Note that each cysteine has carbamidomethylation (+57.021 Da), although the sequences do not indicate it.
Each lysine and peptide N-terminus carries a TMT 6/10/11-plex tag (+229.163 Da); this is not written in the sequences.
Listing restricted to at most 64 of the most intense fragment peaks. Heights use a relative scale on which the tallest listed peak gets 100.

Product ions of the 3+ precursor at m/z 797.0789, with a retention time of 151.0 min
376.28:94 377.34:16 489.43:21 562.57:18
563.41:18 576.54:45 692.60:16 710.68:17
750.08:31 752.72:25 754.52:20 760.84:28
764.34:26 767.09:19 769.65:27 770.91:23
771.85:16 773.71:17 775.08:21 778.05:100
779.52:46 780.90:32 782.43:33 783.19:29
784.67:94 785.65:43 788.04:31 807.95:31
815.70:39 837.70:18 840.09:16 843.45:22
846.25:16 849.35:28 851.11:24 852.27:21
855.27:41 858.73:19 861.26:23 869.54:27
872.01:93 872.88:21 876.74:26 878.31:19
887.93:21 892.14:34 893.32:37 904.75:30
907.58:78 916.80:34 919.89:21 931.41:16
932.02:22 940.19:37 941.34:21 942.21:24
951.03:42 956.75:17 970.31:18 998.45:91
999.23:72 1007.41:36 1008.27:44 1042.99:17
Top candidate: VEDLCCTLYDMLASIK
Confidence: 0.90
Modified residues: only the fixed ones
Formula: C98[13C]8H175N21[15N]2O32S3
Monoisotopic mass: 2388.2145 Da
Error: +0.2 ppm
Matched intensity: 25%
Bond coverage: 7 of 15
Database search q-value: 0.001
Taxon: Homo sapiens
Neutral mass: 2388.215 Da
Order not shown by the fragments: V1-C5, C6-D10
Labelled peaks:
mz,ion
376.28,y1
377.34,y1 iso1
489.43,y2
576.54,y3
692.60,y10++ or b9++
750.08,b10++
815.70,b11++
846.25,b5
872.01,b12++
907.58,b13++
951.03,b14++
1007.41,b15++

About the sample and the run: The sample under study is from Homo sapiens. Cleaved with trypsin. MS instrument: Orbitrap Fusion | fragmentation: CID. Fragment tolerance: 0.5 m/z.